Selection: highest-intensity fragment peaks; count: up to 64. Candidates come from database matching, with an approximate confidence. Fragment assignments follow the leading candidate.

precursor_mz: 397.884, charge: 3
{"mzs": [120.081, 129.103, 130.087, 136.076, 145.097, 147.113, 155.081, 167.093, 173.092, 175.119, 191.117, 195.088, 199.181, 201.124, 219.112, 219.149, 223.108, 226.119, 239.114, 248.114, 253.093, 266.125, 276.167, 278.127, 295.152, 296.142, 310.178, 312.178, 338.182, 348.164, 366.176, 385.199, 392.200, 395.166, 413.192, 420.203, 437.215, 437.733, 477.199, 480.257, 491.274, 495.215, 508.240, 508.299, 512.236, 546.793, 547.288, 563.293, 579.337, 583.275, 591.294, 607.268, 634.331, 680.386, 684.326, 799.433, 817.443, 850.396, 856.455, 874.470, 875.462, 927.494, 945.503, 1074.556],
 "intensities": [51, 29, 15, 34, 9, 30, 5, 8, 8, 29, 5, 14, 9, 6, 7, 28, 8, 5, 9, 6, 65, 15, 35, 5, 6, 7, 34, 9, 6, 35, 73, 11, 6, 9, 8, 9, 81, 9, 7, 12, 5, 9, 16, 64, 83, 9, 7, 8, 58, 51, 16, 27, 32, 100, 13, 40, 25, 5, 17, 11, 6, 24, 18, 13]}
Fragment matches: y1 (175.12), y2 (312.18), y4 (508.30), y5 (579.34), y6 (680.39), y7 (817.44), y8 (874.47), y8++ (437.73), y9 (945.50), y10++ (546.79), y2-NH3 (295.15), y4-NH3 (491.27), y7-H2O (799.43), y8-H2O (856.46), y9-H2O (927.49), y10-H2O (1074.56), a2 (219.15), int(AGH) (266.13), int(FAGH) (413.19), imm(F) (120.08)
Putative IDs: {"VFAGHTAPVHR": "confident"}
Modifications: none | Formula: C54H82N18O13 | Calculated mass: 1190.6309 Da | Explained intensity: 38% | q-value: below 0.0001 | From protein: U3 small nucleolar RNA-associated protein 15 homolog (LOC113503517, A0A7E5WMH5) | Observed mass: 1190.630 Da

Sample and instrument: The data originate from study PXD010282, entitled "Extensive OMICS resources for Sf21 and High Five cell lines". The study's record names Spodoptera frugiperda and Trichoplusia ni. Recorded for this sample: strain: High Five; material: cells; extract: tryptic peptides, high pH reversed-phase prefractionated; method: MaxQuant Andromeda peak list, HCD FTMS. Digestion: trypsin. Note that fragments of known charge are reported as if singly charged.